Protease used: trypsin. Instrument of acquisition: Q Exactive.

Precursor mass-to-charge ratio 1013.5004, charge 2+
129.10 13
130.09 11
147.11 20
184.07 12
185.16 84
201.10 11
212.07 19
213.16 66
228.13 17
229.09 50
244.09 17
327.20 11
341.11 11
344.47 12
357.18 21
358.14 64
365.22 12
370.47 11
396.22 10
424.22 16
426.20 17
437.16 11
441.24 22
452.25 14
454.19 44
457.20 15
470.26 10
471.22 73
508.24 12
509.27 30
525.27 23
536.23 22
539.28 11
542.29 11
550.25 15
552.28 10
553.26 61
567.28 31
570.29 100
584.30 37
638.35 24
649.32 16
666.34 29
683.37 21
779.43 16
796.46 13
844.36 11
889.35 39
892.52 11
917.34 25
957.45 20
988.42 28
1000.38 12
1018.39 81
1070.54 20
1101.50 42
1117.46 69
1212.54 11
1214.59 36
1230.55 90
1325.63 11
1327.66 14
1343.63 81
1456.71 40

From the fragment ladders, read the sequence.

The precursor has m/z 1013.5004 and charge 2+, which gives a neutral mass of 2024.986 Da.

y series, reading in from the C-terminus, initial value water plus a proton (19.018):
y1 147.11: +128.09 = K
y3 365.22: +218.11 = a gap consistent with A + F
y4 452.25: +87.03 = S
y5 509.27: +57.02 = G
y6 917.34: +408.07 = C(+305.07)
y7 1018.39: +101.05 = T
y8 1117.46: +99.07 = V
y9 1230.55: +113.09 = L/I
y10 1343.63: +113.08 = L/I
y11 1456.71: +113.08 = L/I
From the final y ion to the full peptide (MH+): 569.28 = an unread stretch

From a start of one proton (1.007), the b ions read from the N-terminal end:
b2 213.16: +212.15 = a gap consistent with L/I + V
b3 327.20: +114.04 = N
b4 441.24: +114.04 = N
b5 570.29: +129.05 = E
b6 683.37: +113.08 = L/I
b7 796.46: +113.09 = L/I

Reading, N- to C-terminus: [gap 212.15]NNELLLVTC(+305.07)GS[gap 218.11]K (unresolved stretches are given as masses). Each L may be isoleucine.

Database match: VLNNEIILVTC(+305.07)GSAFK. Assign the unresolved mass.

212.15 = VL (calculated 212.152)
218.11 = AF (calculated 218.106)
Its calculated mass is 2024.991 Da, and the precursor gives 2024.986.

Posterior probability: 90%
Labelled peaks: {"y1-H2O+": 129.10, "y1-NH3+": 130.09, "y1+": 147.11, "a2+": 185.16, "int. NN-CO": 201.10, "b2+": 213.16, "int. LN": 228.13, "int. NN": 229.09, "int. NE": 244.09, "b3+": 327.20, "int. NEI": 357.18, "int. NNE": 358.14, "y3+": 365.22, "b4-NH3+": 424.22, "b4+": 441.24, "y4+": 452.25, "int. NEII": 470.26, "int. LNNE": 471.22, "y5+": 509.27, "a5+": 542.29, "b5-H2O+": 552.28, "b5-NH3+": 553.26, "b5+": 570.29, "b6-NH3+": 666.34, "b6+": 683.37, "b7-NH3+": 779.43, "b7+": 796.46, "b8-NH3+": 892.52, "y6+": 917.34, "y7-H2O+": 1000.38, "y7+": 1018.39, "y8+": 1117.46, "y9-H2O+": 1212.54, "y9+": 1230.55, "y10-H2O+": 1325.63, "y10+": 1343.63, "y11+": 1456.71}